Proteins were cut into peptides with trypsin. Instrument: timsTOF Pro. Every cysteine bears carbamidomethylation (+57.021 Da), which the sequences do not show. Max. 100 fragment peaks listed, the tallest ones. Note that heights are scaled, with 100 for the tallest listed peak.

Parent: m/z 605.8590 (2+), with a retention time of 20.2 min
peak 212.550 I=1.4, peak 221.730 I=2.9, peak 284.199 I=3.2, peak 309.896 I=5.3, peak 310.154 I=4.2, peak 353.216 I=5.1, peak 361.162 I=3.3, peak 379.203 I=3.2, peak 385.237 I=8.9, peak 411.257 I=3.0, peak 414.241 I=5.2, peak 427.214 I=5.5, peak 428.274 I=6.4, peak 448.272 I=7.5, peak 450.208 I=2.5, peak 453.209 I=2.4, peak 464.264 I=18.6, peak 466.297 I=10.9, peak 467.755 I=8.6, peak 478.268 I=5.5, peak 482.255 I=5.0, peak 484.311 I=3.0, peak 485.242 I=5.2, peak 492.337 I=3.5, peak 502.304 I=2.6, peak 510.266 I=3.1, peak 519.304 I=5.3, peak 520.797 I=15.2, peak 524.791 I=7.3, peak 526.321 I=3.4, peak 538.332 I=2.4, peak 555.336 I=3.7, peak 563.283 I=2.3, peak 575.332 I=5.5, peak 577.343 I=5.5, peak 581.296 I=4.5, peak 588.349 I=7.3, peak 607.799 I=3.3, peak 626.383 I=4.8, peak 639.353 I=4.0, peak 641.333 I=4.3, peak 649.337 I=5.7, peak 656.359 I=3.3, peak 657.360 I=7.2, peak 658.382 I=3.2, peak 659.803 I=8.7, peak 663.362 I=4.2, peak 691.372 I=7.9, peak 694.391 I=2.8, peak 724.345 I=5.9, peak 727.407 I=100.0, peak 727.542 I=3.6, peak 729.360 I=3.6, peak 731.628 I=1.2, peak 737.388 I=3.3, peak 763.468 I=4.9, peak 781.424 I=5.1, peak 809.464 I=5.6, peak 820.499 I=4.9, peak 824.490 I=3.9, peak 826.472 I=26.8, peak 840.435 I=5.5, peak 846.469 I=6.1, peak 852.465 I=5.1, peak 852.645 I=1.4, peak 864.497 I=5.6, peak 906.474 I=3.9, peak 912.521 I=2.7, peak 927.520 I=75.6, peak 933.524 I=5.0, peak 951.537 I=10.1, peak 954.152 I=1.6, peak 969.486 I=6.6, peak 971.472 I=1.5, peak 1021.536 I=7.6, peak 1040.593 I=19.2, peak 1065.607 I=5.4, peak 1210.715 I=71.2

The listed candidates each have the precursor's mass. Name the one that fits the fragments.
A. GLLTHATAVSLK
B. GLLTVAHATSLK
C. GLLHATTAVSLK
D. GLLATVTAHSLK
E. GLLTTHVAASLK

GLLTVAHATSLK, candidate B.

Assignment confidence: 99%
Assignments: b3 = 284.199; b4 = 385.237; y4 = 448.272; y9 2+ = 464.264; b5-H2O = 466.297; b5 = 484.311; y5 = 519.304; y10 2+ = 520.797; b6 = 555.336; y11 2+ = 577.343; y6-NH3 = 639.353; y6 = 656.359; y7 = 727.407; y8-NH3 = 809.464; y8 = 826.472; b9-H2O = 846.469; b9 = 864.497; y9 = 927.520; b10-H2O = 933.524; b10 = 951.537; y10 = 1040.593; precursor = 1210.715